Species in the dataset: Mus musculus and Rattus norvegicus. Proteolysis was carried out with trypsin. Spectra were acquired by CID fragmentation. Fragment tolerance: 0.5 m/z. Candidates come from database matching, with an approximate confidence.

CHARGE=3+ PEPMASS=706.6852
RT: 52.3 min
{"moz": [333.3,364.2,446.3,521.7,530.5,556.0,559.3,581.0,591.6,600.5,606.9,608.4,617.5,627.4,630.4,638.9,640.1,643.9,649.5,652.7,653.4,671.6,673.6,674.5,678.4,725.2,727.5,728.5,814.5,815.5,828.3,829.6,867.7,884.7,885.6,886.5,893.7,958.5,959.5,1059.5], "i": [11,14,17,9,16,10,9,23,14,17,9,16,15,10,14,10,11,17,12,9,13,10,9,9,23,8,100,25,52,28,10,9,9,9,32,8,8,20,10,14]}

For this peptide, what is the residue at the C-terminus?
Arginine, symbol R.

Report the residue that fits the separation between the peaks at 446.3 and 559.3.
The difference is 113.0, which corresponds to leucine or isoleucine (L/I), residue mass 113.1.

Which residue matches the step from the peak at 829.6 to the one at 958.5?
Difference 128.9, in line with glutamate (E) (residue mass 129.0).

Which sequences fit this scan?
LSREDDLETC(pam)ASPALLTGR - fairly high

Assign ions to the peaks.
333.3 -> y3, 364.2 -> y7++, 446.3 -> y4, 530.5 -> y10++ or b9++, 559.3 -> y5, 581.0 -> y11++, 608.4 -> b10-H2O++, 617.5 -> b10++, 630.4 -> y6, 643.9 -> b11-H2O++, 652.7 -> b11++, 727.5 -> y7, 728.5 -> y7 isotope, 814.5 -> y8, 815.5 -> y8 isotope, 829.6 -> b7, 885.6 -> y9, 886.5 -> y9 isotope, 893.7 -> b16++, 958.5 -> b8, 1059.5 -> b9 or y10

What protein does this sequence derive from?
Leucine-rich repeat and fibronectin type-III domain-containing protein 5 (Lrfn5, Q8BXA0, Mus musculus), residues 254 to 272 (shared; other genes: 1).

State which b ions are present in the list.
b7, b8, b10, b11 and b16.

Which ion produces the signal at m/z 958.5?
The signal at m/z 958.5 is annotated b8: the first 8 residues (LSREDDLE), charge 1+.

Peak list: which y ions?
y3, y4, y5, y6, y7, y8, y9 and y11.